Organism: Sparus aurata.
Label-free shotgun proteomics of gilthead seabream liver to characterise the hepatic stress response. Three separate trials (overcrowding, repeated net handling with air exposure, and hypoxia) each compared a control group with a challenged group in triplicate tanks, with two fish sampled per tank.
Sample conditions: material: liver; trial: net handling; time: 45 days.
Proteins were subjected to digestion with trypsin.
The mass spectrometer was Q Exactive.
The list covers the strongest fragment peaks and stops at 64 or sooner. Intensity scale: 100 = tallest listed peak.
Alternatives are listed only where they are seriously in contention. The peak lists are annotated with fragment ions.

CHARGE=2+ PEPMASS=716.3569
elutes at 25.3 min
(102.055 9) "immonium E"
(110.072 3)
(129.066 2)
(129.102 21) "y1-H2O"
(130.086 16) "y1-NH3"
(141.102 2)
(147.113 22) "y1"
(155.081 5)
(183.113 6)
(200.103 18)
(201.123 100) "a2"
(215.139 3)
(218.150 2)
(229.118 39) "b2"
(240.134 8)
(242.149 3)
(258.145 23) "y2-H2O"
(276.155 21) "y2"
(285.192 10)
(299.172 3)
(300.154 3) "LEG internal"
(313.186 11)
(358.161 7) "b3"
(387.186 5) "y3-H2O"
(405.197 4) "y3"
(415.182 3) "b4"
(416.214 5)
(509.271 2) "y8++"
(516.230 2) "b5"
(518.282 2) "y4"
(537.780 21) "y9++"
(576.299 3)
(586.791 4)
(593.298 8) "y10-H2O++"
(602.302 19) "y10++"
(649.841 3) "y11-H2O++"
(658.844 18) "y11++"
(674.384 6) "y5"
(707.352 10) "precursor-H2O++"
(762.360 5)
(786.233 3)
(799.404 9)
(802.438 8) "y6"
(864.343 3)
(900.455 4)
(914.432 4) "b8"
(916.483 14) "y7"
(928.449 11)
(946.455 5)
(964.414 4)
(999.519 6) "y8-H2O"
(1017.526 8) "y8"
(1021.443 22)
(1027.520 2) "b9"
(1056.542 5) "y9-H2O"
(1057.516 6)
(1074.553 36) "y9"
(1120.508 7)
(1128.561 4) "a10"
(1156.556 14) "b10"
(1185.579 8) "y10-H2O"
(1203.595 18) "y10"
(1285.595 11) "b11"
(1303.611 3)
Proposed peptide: DLEGTNQRLEEK
Confidence: 0.99
Precursor mass error: -0.6 ppm; Bonds covered: 11 of 11; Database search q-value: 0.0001; Protein match: Myosin-9 (MYH9, A0A671YF00); Position in protein: 1405-1416; Taxon: Sparus aurata